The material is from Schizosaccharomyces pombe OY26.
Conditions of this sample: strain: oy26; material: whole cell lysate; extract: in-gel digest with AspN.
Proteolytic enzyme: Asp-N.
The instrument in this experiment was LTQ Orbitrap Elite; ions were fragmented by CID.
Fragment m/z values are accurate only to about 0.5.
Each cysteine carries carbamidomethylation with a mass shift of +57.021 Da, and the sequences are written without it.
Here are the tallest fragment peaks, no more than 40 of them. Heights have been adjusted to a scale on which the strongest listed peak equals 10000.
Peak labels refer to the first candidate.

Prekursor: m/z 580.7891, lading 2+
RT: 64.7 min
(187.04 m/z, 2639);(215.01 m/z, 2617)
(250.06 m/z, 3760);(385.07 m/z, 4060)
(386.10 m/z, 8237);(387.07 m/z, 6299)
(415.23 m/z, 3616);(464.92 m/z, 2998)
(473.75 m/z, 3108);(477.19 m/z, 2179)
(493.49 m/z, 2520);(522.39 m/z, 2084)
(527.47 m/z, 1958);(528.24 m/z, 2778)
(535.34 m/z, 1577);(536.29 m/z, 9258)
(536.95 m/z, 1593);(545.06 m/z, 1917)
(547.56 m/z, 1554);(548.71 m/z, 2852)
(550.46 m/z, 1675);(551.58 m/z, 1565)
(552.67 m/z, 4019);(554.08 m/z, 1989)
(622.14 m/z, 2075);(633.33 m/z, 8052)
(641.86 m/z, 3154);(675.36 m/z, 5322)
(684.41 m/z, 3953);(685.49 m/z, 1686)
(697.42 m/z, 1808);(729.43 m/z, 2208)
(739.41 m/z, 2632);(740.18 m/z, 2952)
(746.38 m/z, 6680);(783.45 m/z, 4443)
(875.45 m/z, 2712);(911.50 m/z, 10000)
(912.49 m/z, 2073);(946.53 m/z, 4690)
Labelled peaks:
  187.04 a2
  215.01 b2
  250.06 y2
  415.23 b4
  464.92 y8-H2O++
  473.75 y8++
  477.19 y4
  528.24 b5
  536.29 b9++
  633.33 y5
  684.41 b6
  685.49 b6 iso1
  729.43 y6-NH3
  746.38 y6
  783.45 b7
  875.45 y7
  911.50 b8
  912.49 b8 iso1
  946.53 y8
Best match: DVAEIRVQCA
Match confidence: confident
Precursor error: -1.6 ppm | Cleavages seen: 8 of 9 | Protein's organism: Schizosaccharomyces pombe | Order not fixed by the main ion series: D1-V2